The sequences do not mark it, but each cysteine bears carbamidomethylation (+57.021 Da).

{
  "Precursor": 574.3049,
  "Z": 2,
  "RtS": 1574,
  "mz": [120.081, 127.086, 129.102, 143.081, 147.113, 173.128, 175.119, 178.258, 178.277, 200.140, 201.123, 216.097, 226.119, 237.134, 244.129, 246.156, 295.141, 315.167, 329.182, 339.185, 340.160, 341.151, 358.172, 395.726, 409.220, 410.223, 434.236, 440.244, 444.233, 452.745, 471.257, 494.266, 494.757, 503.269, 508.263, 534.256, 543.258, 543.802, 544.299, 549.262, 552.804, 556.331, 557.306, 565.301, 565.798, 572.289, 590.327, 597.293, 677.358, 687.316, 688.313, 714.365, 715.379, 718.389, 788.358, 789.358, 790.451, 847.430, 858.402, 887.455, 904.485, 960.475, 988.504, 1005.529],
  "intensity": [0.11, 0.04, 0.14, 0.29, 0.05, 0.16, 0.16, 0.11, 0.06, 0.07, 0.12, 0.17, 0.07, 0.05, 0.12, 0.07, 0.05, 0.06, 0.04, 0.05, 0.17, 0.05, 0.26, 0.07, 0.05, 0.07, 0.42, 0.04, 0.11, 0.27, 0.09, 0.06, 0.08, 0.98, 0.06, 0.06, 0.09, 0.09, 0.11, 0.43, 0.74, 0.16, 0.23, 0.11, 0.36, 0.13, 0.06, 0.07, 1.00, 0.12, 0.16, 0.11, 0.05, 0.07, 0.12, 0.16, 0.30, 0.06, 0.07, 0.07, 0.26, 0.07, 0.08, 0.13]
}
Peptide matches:
#1 (+43.01)-VTNIKDGTTR (probable)
Modifications: carbamylation on the N-terminus
Chemical formula: C46H82N16O18
Theoretical neutral mass: 1146.5993 Da
Mass error: -3.5 ppm
Share of listed intensity explained: 57%
Bonds covered: 7 of 9
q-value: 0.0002
Protein: Argininosuccinate synthase (Ass1, P16460)
Position in protein: 235-244
Observed mass: 1146.595 Da
Stretches of unproven order: G7-T9
Marked peaks: 677.36 y6, 503.27 y9^2+, 549.26 y5, 434.24 y4, 565.80 p-NH3^2+, 143.08 b1, 452.75 y8^2+, 904.49 y8, 358.17 b3, 340.16 b3-H2O, 216.10 int. TN, 175.12 y1, 1005.53 y9, 244.13 b2, 565.30 p-H2O^2+, 444.23 y8-NH3^2+, 471.26 b4, 988.50 y9-NH3, 494.76 y9-NH3^2+, 887.46 y8-NH3, 226.12 b2-H2O, 395.73 y7^2+, 494.27 y9-H2O^2+, 339.19 y6^2+, 329.18 int. TNI

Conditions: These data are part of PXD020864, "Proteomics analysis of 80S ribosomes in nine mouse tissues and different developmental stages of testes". Source species: Mus musculus. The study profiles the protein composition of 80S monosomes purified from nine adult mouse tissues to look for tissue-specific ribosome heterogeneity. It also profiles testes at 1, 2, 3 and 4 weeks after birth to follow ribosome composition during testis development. The sample: material: liver; time: adult; extract: 80S ribosome (monosome) proteins. Protease for the digest: trypsin. Fragmentation: HCD; instrument: Orbitrap Fusion Lumos.